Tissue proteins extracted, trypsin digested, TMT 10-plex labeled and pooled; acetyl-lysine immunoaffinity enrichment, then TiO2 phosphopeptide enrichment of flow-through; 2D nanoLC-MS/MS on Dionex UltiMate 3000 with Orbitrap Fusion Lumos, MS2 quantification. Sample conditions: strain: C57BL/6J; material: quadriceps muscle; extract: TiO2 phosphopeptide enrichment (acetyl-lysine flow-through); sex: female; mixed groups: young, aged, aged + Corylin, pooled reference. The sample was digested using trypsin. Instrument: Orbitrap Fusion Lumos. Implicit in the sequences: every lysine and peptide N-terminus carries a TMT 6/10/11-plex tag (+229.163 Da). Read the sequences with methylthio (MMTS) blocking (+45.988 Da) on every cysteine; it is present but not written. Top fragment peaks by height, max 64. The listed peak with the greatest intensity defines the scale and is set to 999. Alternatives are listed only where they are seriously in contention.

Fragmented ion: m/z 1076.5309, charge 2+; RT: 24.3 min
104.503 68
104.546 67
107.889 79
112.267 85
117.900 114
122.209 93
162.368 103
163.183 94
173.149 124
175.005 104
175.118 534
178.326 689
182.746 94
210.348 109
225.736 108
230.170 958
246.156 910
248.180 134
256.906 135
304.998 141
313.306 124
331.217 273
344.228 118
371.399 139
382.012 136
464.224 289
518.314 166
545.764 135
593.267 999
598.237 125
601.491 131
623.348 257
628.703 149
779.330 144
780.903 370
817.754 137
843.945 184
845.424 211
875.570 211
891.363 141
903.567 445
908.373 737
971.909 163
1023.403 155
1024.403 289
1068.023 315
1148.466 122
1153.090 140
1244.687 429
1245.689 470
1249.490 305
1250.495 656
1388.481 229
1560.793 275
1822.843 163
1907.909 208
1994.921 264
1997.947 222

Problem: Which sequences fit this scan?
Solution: TQSKPEDEADEW[+31.9898]AR
Probability: 90%
Competing matches: none in contention

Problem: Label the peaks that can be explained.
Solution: 593.267: y4; 230.170: cleaved tag; 246.156: y2; 908.373: y7; 175.118: y1; 1245.689: b7 M+1; 903.567: b4; 1244.687: b7; 1068.023: prec-17(2+); 1249.490: y10; 464.224: y3; 331.217: b1; 875.570: a4; 518.314: a3; 1023.403: y8; 779.330: y6

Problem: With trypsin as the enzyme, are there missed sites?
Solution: It has none.

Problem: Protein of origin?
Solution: LIM domain-binding protein 3 (Ldb3, Q9JKS4), residues 249 to 262.